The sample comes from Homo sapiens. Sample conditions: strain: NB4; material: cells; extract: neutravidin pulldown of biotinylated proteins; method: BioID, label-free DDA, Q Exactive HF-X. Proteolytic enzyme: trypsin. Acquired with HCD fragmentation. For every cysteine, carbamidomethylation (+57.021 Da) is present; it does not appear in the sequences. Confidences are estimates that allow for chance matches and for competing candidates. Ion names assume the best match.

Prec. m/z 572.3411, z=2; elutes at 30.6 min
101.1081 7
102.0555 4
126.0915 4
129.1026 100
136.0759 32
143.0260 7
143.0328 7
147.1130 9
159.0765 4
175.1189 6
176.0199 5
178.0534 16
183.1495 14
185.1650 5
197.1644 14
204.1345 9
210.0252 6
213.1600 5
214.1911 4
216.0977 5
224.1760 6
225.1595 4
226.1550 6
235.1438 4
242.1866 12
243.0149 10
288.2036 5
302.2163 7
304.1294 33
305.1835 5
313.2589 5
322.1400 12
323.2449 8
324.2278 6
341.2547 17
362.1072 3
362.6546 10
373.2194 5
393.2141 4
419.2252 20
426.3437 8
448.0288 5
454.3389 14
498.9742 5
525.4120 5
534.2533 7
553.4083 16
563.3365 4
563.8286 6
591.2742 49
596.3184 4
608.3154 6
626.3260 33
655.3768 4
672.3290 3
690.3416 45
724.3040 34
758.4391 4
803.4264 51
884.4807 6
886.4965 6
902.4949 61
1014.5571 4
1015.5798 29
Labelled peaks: 147.1130 is y1, 803.4264 is y6, 902.4949 is y7, 1015.5798 is y8, 242.1866 is b2, 341.2547 is b3, 884.4807 is b7, 129.1026 is y1-H2O, 393.2141 is y6-H2O^2, 224.1760 is b2-H2O, 225.1595 is b2-NH3, 323.2449 is b3-H2O, 324.2278 is b3-NH3, 101.1081 is a1, 214.1911 is a2, 313.2589 is a3, 563.3365 is p-H2O^2, 563.8286 is p-NH3^2, 102.0555 is imm(E)
Putative peptide: KIVEEERLK
How sure: 0.98
Not ruled out: -
Elemental formula: C50H90N14O16
Calculated monoisotopic mass: 1142.6659 Da
Intensity explained: 40%
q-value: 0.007
From protein: Bromodomain adjacent to zinc finger domain protein 1A (BAZ1A, Q9NRL2)
Residues: 354-362
Species: Homo sapiens
Neutral mass: 1142.668 Da
Stretches of unproven order: E4-R7